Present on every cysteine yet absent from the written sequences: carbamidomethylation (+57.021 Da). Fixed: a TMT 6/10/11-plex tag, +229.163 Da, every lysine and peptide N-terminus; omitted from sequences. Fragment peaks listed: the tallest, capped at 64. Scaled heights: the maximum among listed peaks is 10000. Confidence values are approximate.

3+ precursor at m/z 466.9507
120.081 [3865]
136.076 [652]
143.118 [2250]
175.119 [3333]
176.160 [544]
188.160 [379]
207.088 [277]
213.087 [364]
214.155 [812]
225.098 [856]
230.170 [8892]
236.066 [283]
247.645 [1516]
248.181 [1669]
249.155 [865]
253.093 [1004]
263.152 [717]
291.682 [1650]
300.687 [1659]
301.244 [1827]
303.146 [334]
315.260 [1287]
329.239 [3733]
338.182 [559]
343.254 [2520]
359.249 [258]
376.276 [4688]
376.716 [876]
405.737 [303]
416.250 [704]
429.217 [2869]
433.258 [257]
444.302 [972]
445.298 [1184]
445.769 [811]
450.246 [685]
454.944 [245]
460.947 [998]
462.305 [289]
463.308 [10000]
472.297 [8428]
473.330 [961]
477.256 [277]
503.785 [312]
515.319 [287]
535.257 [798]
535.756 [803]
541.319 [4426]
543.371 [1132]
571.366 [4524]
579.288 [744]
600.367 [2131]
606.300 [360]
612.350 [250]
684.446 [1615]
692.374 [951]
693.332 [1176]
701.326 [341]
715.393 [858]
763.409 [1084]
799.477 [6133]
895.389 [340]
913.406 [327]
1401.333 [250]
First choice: LEVLDHSK
How sure: almost certain
Other possibilities: nothing close
Elemental formula: C57[13C]8H109N13[15N]2O18 | Calculated monoisotopic mass: 1397.8284 Da | Error: +1.3 ppm | Matched intensity: 58% | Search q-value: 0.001 | From protein: Epidermal growth factor receptor kinase substrate 8-like protein 3 (EPS8L3, Q8TE67) | Organism: Homo sapiens | Neutral mass: 1397.830 Da | Stretches of unproven order: none
Fragment annotation: y(2) at 463.31 | whole tag at 230.17 | b(2) at 472.30 | b(5) at 799.48 | y(1) at 376.28 | b(3) at 571.37 | b(1) at 343.25 | y(3) at 600.37 | y(3)²⁺ at 300.69 | y(3)-H2O²⁺ at 291.68 | b(4) at 684.45 | a(1) at 315.26 | y(2)-H2O at 445.30 | a(3) at 543.37 | int. DH at 253.09 | parent-H2O³⁺ at 460.95 | a(2) at 444.30 | y(4) at 715.39 | int. HS at 225.10 | y(5)-H2O²⁺ at 405.74 | int. HS-H2O at 207.09 | y(1)-NH3 at 359.25

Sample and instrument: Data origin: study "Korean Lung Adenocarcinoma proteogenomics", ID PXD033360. Source species: Homo sapiens. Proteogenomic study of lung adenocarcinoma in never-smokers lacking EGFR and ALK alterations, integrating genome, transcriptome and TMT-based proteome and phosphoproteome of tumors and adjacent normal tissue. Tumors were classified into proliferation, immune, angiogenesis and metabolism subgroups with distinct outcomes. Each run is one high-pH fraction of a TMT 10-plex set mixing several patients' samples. Sample details: material: lung tissue; clinical group: never-smoker lung adenocarcinoma without EGFR or ALK alteration; extract: tryptic peptides, high-pH reversed-phase fraction, global proteome; fraction: 22. Digestion protease: trypsin. Instrument: Q Exactive (fragmentation by HCD).